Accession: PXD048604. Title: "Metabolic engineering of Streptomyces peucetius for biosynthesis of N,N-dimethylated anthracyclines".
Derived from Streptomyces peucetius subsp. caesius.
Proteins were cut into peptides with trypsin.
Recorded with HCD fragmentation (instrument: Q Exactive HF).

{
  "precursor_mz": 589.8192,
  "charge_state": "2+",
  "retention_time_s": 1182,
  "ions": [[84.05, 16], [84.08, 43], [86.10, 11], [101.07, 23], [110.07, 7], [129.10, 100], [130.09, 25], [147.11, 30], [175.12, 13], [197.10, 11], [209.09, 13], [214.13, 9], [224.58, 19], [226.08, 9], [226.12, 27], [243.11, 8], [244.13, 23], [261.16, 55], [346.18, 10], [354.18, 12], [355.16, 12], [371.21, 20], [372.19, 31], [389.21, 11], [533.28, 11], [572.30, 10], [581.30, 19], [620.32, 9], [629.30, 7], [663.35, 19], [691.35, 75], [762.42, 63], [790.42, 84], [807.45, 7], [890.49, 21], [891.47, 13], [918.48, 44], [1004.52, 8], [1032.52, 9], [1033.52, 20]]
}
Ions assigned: 147.11 y1, 261.16 y2, 389.21 y3, 214.13 b2, 533.28 b5, 691.35 b7, 346.18 b7²⁺, 790.42 b8, 918.48 b9, 1032.52 b10, 129.10 y1-H2O, 130.09 y1-NH3, 244.13 y2-NH3, 371.21 y3-H2O, 372.19 y3-NH3, 197.10 b2-NH3, 663.35 a7, 762.42 a8, 890.49 a9, 1004.52 a10, 581.30 p-NH3²⁺, 243.11 int QN, 84.05 imm Q-NH3, 84.08 imm K-NH3, 101.07 imm Q
Proposed peptides:
#1 GRGYVSAVQNK: 0.99
Precursor mass error: +2.9 ppm | Backbone bonds with an ion: 6 of 10 | Source protein: DNA-directed RNA polymerase subunit alpha (rpoA, A0ABY6IA33) | Residues: 143-153 | Species: Streptomyces peucetius | Residues whose order the peaks leave open: G1-R2, G3-V5, S6-A7